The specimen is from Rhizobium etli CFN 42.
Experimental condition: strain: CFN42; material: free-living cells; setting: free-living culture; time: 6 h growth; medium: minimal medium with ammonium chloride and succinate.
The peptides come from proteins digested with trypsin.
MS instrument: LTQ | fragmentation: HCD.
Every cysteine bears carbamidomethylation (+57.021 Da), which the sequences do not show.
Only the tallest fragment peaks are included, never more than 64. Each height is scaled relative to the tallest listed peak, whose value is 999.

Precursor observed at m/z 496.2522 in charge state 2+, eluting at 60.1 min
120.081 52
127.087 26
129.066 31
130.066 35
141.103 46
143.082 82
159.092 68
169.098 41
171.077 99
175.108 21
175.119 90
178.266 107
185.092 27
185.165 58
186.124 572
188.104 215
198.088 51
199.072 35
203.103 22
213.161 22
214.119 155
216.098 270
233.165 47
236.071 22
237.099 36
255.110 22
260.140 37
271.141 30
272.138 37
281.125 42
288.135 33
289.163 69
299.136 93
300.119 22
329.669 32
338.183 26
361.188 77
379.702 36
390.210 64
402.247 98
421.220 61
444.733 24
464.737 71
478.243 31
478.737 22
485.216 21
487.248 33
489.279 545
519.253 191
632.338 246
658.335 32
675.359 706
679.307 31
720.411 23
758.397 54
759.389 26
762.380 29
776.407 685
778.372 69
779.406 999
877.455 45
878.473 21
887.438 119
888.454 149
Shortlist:
- NTTWSINR - 0.99
Formula: C42H66N14O14 | Monoisotopic mass: 990.4883 Da | Mass error: +1.6 ppm | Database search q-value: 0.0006
Fragment ions:
159.09 imm(W)
175.11 internal TT-28
175.12 y1
185.09 internal TT-18
188.10 a2
198.09 b2-18
199.07 b2-17
203.10 internal TT
216.10 b2
260.14 internal TW-28
272.14 y2-17
288.14 internal TW
289.16 y2
299.14 b3-18
300.12 b3-17
329.67 y5-17^2
338.18 y5^2
379.70 y6-18^2
402.25 y3
485.22 b4-18
487.25 parent-18^2
489.28 y4
658.34 y5-17
675.36 y5
758.40 y6-18
776.41 y6
877.46 y7
Probably mixed in: NVFIEQSR, charge 2, m/z 496.76; its peaks: b2 214.12, b3 361.19, y3 390.21, y4 519.25, y5 632.34, y6 779.41, y7 878.47